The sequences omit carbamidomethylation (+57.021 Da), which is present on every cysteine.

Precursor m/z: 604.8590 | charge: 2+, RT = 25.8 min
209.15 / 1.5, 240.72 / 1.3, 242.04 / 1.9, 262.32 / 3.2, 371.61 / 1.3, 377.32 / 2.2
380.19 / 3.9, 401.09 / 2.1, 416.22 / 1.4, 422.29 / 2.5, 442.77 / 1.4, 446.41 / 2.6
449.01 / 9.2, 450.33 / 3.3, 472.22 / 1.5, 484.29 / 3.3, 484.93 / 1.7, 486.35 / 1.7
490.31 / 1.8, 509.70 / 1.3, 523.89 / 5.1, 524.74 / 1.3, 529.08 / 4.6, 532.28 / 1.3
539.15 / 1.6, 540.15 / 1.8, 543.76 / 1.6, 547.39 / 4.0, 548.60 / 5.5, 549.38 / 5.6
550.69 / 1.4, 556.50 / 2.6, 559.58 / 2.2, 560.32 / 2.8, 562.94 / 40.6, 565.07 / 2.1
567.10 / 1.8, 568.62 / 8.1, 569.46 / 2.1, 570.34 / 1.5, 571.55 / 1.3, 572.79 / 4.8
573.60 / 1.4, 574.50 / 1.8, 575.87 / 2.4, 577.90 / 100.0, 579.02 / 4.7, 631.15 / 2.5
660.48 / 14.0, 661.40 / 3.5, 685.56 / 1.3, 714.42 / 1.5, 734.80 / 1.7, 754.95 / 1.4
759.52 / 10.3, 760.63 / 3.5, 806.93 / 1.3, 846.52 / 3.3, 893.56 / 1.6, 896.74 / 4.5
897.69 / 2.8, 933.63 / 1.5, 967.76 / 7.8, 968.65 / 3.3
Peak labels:
446.41 y4+
547.39 y5+ +T
660.48 y6+ +L
759.52 y7+ +V
896.74 y8+ +H
449.01 y8++
967.76 y9+ +A
450.33 b4+
549.38 b5+ +V
422.29 a4+
661.40 y6+ 13C
760.63 y7+ 13C
897.69 y8+ 13C
968.65 y9+ 13C
Suggested sequence: LQAHVLTVATR - 0.99
Matched intensity: 23%; Observed mass: 1207.703 Da

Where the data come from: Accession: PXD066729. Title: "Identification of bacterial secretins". Recorded for this sample: organism: Microcoleus autumnalis (Phormidium autumnale); material: cell envelope. Proteolysis: trypsin. Instrument: LTQ Orbitrap Elite (fragmentation by CID). The fragment scans are low resolution (about ±0.5 m/z).